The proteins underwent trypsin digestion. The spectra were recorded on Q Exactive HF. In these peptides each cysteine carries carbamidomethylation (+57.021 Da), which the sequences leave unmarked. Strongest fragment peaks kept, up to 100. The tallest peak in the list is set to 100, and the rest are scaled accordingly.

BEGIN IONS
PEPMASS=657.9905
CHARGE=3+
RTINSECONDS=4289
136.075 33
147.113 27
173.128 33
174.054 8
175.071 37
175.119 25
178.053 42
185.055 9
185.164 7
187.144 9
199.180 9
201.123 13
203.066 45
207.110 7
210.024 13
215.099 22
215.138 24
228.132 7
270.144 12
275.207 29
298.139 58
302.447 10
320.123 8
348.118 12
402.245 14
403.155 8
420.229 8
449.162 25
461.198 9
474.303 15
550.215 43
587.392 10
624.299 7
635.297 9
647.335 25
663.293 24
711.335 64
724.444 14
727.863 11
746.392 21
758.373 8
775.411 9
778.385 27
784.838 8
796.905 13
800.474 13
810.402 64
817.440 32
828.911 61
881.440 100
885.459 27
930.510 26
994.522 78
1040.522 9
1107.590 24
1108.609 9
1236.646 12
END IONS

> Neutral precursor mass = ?
1970.950 Da, where the mass equals 3 times (m/z − 1.00728).

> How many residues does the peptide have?
Length: 17 residues.

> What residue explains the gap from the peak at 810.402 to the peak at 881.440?
The spacing comes out at 71.038. That corresponds to alanine (A), residue mass 71.037.

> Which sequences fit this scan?
DSITTW[Dioxidation]EILAVSM[Oxidation]SDKK, probability 90%

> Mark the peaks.
147.113 is y_1, 173.128 is internal SI-CO, 175.071 is a_2, 185.055 is b_2-H2O, 187.144 is internal IT-CO, 201.123 is internal SI, 203.066 is b_2, 215.138 is internal IT, 275.207 is y_2, 298.139 is b_3-H2O, 320.123 is internal TW[Dioxidation], 348.118 is internal W[Dioxidation]E, 550.215 is internal TTW[Dioxidation]E, 624.299 is y_5, 647.335 is y_6-CH4SO, 711.335 is y_6, 727.863 is y_12²⁺, 746.392 is y_13-CH4SO²⁺, 778.385 is y_13²⁺, 796.905 is y_14-CH4SO²⁺, 810.402 is y_7, 817.440 is y_8-CH4SO, 828.911 is y_14²⁺, 881.440 is y_8, 885.459 is y_15²⁺, 994.522 is y_9, 1236.646 is y_11

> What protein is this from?
Complement C3 (C3, P01024), residues 797 to 813.

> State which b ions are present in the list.
b2.

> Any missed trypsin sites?
No cut occurred after K16, so the count is 1.

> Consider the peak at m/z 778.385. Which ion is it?
m/z 778.385 is due to y_13²⁺, that is, the last 13 residues (TWEILAVSMSDKK), charge 2+.